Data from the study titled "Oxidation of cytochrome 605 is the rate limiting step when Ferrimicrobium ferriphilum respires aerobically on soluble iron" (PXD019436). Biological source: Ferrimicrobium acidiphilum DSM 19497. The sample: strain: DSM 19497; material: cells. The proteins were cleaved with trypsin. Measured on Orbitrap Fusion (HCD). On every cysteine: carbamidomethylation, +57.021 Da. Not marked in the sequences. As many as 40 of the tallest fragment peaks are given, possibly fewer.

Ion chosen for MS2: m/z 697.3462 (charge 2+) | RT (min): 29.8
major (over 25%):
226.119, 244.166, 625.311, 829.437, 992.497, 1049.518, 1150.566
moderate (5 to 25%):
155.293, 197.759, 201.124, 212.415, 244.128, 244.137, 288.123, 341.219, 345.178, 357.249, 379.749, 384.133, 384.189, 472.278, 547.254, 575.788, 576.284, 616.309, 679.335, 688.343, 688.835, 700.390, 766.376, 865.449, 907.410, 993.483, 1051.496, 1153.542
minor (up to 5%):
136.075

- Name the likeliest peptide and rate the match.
  GSVTGYEEVN[+0.9840]IPK (0.99)

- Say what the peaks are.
  136.08 Y immonium, 201.12 internal VT, 226.12 b3-H2O, 244.13 b3, 244.17 y2, 345.18 b4, 357.25 y3, 384.19 b5-H2O, 472.28 y4, 547.25 b6-H2O, 575.79 y10 2+, 616.31 y11-H2O 2+, 688.34 precursor-H2O 2+, 688.84 precursor-NH3 2+, 700.39 y6, 829.44 y7, 992.50 y8, 1049.52 y9, 1150.57 y10

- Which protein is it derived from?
  Pseudomonalisin (pcp3, A0A0D8FWC4), residues 451 to 463.

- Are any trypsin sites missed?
  None were missed.

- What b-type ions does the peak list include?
  b3 and b4.

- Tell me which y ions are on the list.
  y2, y3, y4, y6, y7, y8, y9 and y10.